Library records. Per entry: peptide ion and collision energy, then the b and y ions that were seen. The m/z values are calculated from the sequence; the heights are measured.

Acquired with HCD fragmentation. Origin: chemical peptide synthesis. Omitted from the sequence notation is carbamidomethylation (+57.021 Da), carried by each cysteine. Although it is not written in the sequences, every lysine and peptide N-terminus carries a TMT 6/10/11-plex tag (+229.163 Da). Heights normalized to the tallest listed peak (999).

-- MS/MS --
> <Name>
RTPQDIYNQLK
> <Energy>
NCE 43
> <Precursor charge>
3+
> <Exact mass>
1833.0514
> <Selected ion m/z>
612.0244
ProductMz	norm. int.	Ion
193.639	20	b1^2
292.690	20	b3^2
356.719	90	b4^2
376.276	370	y1
386.271	50	b1
414.232	999	b5^2
470.774	60	b6^2
489.360	190	y2
552.306	40	b7^2
584.372	40	b3
609.327	50	b8^2
617.418	60	y3
673.357	30	b9^2
712.430	20	b4
731.461	60	y4
827.457	160	b5
894.525	30	y5
940.541	20	b6
1217.648	10	b8

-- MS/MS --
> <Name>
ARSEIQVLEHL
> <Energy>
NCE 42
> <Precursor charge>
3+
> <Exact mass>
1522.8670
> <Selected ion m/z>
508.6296
ProductMz	norm. int.	Ion
132.102	10	y1
229.158	20	b2^2
269.161	170	y2
337.195	110	b4^2
393.737	90	b5^2
398.203	20	y3
457.766	999	b6^2
507.301	470	b7^2
563.843	200	b8^2
628.364	140	b9^2
673.383	30	b4
786.467	40	b5
914.526	120	b6
1013.594	70	b7
1126.678	10	b8

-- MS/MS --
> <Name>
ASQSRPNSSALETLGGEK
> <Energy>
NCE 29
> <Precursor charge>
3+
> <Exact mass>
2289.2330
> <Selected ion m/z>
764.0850
ProductMz	norm. int.	Ion
301.207	140	b1
376.276	619	y1
380.219	170	b5^2
388.239	50	b2
505.318	100	y2
516.298	90	b3
562.340	290	y3
572.799	110	b9^2
608.318	160	b10^2
619.361	999	y4
664.860	290	b11^2
729.381	749	b12^2
732.445	480	y5
759.431	170	b5
779.905	639	b13^2
833.493	480	y6
836.447	420	b14^2
864.958	200	b15^2
893.468	130	b16^2
957.990	290	b17^2
962.536	220	y7
995.524	230	y17^2
1057.559	130	b8
1215.628	80	b10
1457.755	120	b12
1531.817	90	y13

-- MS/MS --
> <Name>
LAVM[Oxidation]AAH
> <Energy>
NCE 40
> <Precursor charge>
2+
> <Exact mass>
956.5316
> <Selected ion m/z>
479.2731
ProductMz	norm. int.	Ion
156.077	999	y1
227.114	130	y2
298.151	30	y3
343.254	130	b1
414.291	300	b2
513.360	539	b3
660.395	180	b4
731.432	90	b5
802.469	20	b6

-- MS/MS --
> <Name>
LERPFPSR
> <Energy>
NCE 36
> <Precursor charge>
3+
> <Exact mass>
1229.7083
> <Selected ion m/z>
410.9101
ProductMz	norm. int.	Ion
175.119	659	y1
180.106	70	y3^2
262.151	100	y2
302.166	60	y5^2
314.703	420	b3^2
343.254	430	b1
359.204	999	y3
363.229	90	b4^2
380.217	180	y6^2
436.763	340	b5^2
444.738	110	y7^2
472.297	440	b2
485.290	40	b6^2
506.272	240	y4
528.806	180	b7^2
603.325	929	y5
628.398	20	b3

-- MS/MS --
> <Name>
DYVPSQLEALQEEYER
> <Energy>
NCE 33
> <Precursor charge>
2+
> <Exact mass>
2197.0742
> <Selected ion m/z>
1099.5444
ProductMz	norm. int.	Ion
175.119	140	y1
304.162	20	y2
345.197	380	b1
467.225	90	y3
508.260	799	b2
596.267	90	y4
607.329	999	b3
704.382	30	b4
725.310	30	y5
791.414	20	b5
796.384	30	y13^2
853.369	40	y6
919.472	70	b6
966.453	40	y7
1032.556	50	b7
1037.490	150	y8
1161.599	80	b8
1166.532	70	y9
1232.636	40	b9
1279.616	80	y10
1345.720	40	b10
1407.675	30	y11
1473.779	20	b11
1494.707	40	y12
1591.760	589	y13
1690.828	30	y14
1853.892	40	y15

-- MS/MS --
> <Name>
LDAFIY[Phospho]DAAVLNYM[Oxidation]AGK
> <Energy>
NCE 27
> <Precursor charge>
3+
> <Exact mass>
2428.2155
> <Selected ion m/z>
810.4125
ProductMz	norm. int.	Ion
326.189	96	y4^2
376.276	365	y1
407.720	365	y5^2
433.297	864	y2
458.281	96	b2
464.742	154	y6^2
504.334	999	y3
521.284	365	y7^2
570.818	115	y8^2
651.370	768	y4
676.387	192	b4
789.471	461	b5
814.433	557	y5
928.476	807	y6
1032.500	58	b6
1041.560	500	y7
1140.628	77	y8
1147.527	288	b7
1218.565	231	b8
1289.602	692	b9
1388.670	403	b10
1501.754	211	b11
1615.797	77	b12

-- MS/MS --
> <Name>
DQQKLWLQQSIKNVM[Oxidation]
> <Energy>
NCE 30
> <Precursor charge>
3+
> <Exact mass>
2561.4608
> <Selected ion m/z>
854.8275
ProductMz	norm. int.	Ion
166.053	59	y1
345.197	235	b1
479.790	176	b4^2
536.332	529	b5^2
629.371	764	b6^2
685.913	588	b7^2
736.422	176	y4
749.943	588	b8^2
813.972	529	b9^2
849.507	999	y5
857.488	235	b10^2
914.030	118	b11^2
936.539	118	y6
1064.597	118	y7
1071.656	118	b5
1109.643	59	y14^2
1149.681	59	b13^2
1192.656	59	y8
1305.740	118	y9
1370.820	59	b7

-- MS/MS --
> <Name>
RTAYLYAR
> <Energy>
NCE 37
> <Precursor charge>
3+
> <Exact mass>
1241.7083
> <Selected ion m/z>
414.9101
ProductMz	norm. int.	Ion
175.119	999	y1
193.639	100	b1^2
205.113	20	y3^2
244.163	50	b2^2
246.156	190	y2
261.655	20	y4^2
279.682	60	b3^2
361.213	230	b4^2
386.271	20	b1
409.219	559	y3
417.755	340	b5^2
499.287	160	b6^2
522.303	430	y4
534.806	80	b7^2
685.367	180	y5
721.419	120	b4
756.404	110	y6
834.503	80	b5
857.452	90	y7
997.567	30	b6

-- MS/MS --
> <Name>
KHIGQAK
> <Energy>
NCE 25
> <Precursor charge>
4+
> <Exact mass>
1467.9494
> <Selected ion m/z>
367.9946
ProductMz	norm. int.	Ion
242.167	41	b2^3
298.869	71	b4^3
341.555	163	b5^3
362.747	999	b2^2
376.276	459	y1
419.289	224	b3^2
447.313	500	y2
447.800	367	b4^2
511.829	122	b5^2
575.371	71	y3
632.393	71	y4

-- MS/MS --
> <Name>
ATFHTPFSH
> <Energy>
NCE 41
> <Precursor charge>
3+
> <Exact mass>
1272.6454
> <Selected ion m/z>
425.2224
ProductMz	norm. int.	Ion
156.077	869	y1
243.109	360	y2
244.119	40	y4^2
301.207	420	b1
343.695	40	b4^2
390.177	80	y3
394.219	40	b5^2
402.255	999	b2
487.230	80	y4
549.323	709	b3
686.382	40	b4